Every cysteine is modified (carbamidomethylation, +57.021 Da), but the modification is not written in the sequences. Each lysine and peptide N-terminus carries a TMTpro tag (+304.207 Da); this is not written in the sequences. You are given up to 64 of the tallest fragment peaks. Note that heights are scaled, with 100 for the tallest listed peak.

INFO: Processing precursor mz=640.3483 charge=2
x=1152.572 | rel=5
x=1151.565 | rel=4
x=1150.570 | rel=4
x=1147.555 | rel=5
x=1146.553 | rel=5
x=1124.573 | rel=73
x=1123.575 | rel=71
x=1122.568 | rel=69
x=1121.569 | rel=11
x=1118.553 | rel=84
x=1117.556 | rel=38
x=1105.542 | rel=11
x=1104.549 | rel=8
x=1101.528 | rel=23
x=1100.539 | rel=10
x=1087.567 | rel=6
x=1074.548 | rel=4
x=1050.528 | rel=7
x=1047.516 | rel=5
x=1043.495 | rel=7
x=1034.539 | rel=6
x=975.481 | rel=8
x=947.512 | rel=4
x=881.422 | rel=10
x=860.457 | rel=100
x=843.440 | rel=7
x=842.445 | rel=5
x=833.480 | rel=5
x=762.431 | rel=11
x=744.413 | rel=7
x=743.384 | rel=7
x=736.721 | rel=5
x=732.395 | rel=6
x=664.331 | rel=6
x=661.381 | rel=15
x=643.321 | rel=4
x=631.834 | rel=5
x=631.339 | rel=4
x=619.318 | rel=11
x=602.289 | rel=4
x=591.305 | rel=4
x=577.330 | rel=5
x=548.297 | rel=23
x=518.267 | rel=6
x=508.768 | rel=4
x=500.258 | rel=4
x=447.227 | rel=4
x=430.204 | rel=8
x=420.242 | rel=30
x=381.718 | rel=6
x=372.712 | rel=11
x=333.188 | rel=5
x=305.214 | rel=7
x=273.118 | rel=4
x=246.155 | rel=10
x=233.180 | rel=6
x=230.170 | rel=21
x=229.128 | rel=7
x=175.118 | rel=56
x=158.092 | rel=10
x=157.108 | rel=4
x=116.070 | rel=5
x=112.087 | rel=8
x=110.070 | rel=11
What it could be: {"DQLTANSAR": 0.99}
Mods: only the fixed ones
Monoisotopic mass: 1278.6853 Da
Mass error: -2.5 ppm
Share of listed intensity explained: 41%
Bond coverage: 8 of 8
Protein: Glial fibrillary acidic protein (GFAP, P14136)
Residues: 128-136
Taxon: Homo sapiens
Precursor neutral mass: 1278.682 Da
Cleavage: one end was not made by the enzyme
Annotated peaks: {"112.087": "imm. R-NH3", "157.108": "y1-H2O", "158.092": "y1-NH3", "175.118": "y1", "229.128": "y2-NH3", "246.155": "y2", "273.118": "ANS internal", "305.214": "whole tag", "333.188": "y3", "420.242": "b1", "430.204": "y4-NH3", "447.227": "y4", "500.258": "y5-H2O", "518.267": "y5", "548.297": "b2", "602.289": "y6-NH3", "619.318": "y6", "631.339": "p-H2O(2+)", "631.834": "p-NH3(2+)", "661.381": "b3", "732.395": "y7", "744.413": "b4-H2O", "762.431": "b4", "833.480": "b5", "842.445": "y8-H2O", "843.440": "y8-NH3", "860.457": "y8", "947.512": "b6", "1034.539": "b7", "1087.567": "b8-H2O"}

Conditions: Sample: Homo sapiens. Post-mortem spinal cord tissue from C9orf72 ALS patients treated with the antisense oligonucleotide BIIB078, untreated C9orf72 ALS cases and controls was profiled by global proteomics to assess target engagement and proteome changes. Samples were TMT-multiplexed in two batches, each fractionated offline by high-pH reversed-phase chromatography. Sample conditions: run type: fraction series; material: spinal cord tissue; extract: high-pH reversed-phase peptide fraction; fraction: 55. The protein sample was treated with trypsin for digestion. The fragmentation method was HCD, and the measurements were made on Orbitrap Astral.